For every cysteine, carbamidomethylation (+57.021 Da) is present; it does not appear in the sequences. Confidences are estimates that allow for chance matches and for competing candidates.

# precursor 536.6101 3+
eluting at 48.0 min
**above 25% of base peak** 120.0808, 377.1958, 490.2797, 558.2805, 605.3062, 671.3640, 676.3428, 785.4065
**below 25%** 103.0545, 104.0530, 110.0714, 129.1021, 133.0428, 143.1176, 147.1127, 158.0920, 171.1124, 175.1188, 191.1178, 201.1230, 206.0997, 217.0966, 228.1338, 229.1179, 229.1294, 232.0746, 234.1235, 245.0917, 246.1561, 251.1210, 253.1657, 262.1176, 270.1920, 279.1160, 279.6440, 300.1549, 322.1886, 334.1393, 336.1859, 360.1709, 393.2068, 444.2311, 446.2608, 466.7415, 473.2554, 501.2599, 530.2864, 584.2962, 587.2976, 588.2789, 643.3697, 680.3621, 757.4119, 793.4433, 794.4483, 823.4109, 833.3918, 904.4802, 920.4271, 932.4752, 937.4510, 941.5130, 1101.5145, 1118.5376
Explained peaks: 605.3062 is y5+; 120.0808 is imm. F; 785.4065 is b7+; 676.3428 is y6+; 490.2797 is y4+; 558.2805 is b5+; 671.3640 is b6+; 377.1958 is y3+; 823.4109 is y7+; 643.3697 is a6+; 175.1188 is y1+; 937.4510 is y8+; 904.4802 is a8+; 466.7415 is b8++; 246.1561 is y2+; 757.4119 is a7+; 932.4752 is b8+; 234.1235 is internal NF-CO; 530.2864 is a5+; 229.1294 is y2-NH3+; 104.0530 is imm. M; 253.1657 is b2-NH3+; 201.1230 is internal DL-CO; 1101.5145 is b10-NH3+; 1118.5376 is b10+; 501.2599 is b4+; 473.2554 is y4-NH3+; 143.1176 is internal GL-CO; 360.1709 is y3-NH3+; 393.2068 is b7++; 229.1179 is internal DL; 279.6440 is b5++; 336.1859 is b6++; 262.1176 is internal NF; 133.0428 is imm. C(cam); 300.1549 is internal ADL; 334.1393 is internal FAD; 171.1124 is internal GL; 588.2789 is y5-NH3+; 920.4271 is y8-NH3+; 587.2976 is y5-H2O+; 158.0920 is y1-NH3+; 270.1920 is b2+; 232.0746 is internal AC; 228.1338 is internal LN
Candidate: LRACGLNFADLMAR
Match probability: 99%
Not ruled out: nothing close
Modified residues: only the fixed ones
Elemental formula: C68H114N22O19S2
Calculated mass: 1606.8072 Da
Matched intensity: 88%
Backbone bonds with an ion: 11 of 13
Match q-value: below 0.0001
Species: Homo sapiens
Order taken from the database: L1-R2, A3-C4

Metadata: Sample species: Homo sapiens. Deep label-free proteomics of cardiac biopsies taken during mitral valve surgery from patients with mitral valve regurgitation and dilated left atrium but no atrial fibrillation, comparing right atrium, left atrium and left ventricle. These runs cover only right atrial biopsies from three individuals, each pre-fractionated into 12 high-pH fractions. Digest: trypsin. The peptide ions were fragmented by HCD; the mass spectrometer was Q Exactive.